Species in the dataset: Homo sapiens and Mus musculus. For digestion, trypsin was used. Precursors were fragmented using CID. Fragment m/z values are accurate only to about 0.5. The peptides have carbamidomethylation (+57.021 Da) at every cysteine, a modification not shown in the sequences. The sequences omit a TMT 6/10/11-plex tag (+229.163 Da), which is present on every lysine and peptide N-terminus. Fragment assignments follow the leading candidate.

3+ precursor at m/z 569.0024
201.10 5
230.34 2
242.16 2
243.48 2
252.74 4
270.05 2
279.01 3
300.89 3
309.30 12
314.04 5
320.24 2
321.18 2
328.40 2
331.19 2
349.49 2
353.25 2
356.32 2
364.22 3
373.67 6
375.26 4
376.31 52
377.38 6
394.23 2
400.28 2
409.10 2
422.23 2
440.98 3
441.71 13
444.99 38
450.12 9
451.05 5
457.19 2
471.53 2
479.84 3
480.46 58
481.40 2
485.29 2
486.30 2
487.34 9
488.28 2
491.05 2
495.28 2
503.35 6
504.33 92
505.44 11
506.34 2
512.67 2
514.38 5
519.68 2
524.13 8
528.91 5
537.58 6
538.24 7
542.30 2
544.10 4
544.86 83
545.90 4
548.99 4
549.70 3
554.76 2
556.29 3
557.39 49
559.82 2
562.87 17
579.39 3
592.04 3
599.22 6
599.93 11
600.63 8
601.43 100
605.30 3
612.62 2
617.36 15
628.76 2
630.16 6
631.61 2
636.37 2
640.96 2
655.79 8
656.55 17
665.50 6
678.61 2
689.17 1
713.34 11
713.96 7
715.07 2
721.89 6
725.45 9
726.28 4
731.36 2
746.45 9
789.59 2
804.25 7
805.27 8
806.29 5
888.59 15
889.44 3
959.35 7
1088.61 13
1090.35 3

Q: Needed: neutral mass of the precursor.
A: Evaluating 3 × (m/z − 1.00728) gives 1703.985 Da.

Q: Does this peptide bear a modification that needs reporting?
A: No modification to report.

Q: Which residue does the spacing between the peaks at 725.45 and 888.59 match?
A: A gap of 163.14 fits tyrosine (Y), residue mass 163.06.

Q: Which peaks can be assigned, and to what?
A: 601.43: b9^2 | 504.33: y2 | 544.86: b8^2 | 480.46: b7^2 | 376.31: y1 | 444.99: b6^2 | 656.55: b10-H2O^2 | 617.36: y3 | 888.59: b6 | 1088.61: b8 | 309.30: y3^2 | 505.44: y2 M+1 | 746.45: y4 | 725.45: b5 | 487.34: y2-NH3 | 377.38: y1 M+1 | 726.28: b5 M+1 | 889.44: b6 M+1 | 400.28: b2 | 486.30: y2-H2O | 488.28: y2-NH3 M+1

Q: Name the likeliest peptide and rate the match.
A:
* VAPDLYAELQK (high, 99%)

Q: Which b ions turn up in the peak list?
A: b2, b5, b6, b7, b8 and b9.